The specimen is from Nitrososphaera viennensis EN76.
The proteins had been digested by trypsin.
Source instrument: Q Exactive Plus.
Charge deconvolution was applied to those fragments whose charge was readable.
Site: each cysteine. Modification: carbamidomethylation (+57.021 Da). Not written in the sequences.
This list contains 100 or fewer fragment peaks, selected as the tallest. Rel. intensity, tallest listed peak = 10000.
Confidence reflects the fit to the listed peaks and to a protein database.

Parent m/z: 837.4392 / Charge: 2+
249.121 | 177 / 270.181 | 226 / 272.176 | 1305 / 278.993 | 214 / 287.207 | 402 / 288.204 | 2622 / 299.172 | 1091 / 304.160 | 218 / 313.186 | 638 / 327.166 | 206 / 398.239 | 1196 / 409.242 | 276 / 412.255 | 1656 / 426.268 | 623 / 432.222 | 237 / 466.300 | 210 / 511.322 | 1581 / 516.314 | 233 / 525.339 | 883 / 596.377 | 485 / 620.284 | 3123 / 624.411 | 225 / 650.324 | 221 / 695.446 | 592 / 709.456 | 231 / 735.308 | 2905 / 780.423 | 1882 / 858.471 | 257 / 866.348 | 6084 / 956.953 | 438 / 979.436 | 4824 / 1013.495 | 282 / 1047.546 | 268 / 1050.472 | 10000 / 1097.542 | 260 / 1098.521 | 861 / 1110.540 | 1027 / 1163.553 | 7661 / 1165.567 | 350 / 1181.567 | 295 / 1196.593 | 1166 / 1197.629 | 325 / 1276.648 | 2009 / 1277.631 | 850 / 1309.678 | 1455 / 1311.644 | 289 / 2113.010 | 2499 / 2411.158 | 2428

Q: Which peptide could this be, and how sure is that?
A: VVAQLLALMDGMQER
Conf.: confident, 99%

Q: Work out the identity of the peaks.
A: y2 +ER = 304.160 | y3 +Q = 432.222 | y5 +GM = 620.284 | y6 +D = 735.308 | y7 +M = 866.348 | y8 +L = 979.436 | y9 +A = 1050.472 | y10 +L = 1163.553 | y11 +L = 1276.648 | b3 +VVA = 270.181 | b4 +Q = 398.239 | b5 +L = 511.322 | b6 +L = 624.411 | b7 +A = 695.446 | int. VAQ = 299.172 | int. AQL = 313.186 | int. VAQL = 412.255 | int. AQLL = 426.268

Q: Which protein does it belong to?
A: AAA family ATPase, CDC48 subfamily (cdc48-1, A0A060HGR4), residues 307 to 321.

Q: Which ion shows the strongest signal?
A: The identity of the m/z 1050.472 peak is y9: the last 9 residues (ALMDGMQER), charge 1+.

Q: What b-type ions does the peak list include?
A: b3, b4, b5, b6 and b7.

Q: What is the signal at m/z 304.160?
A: At m/z 304.160: y2, corresponding to the last 2 residues (ER), charge 1+.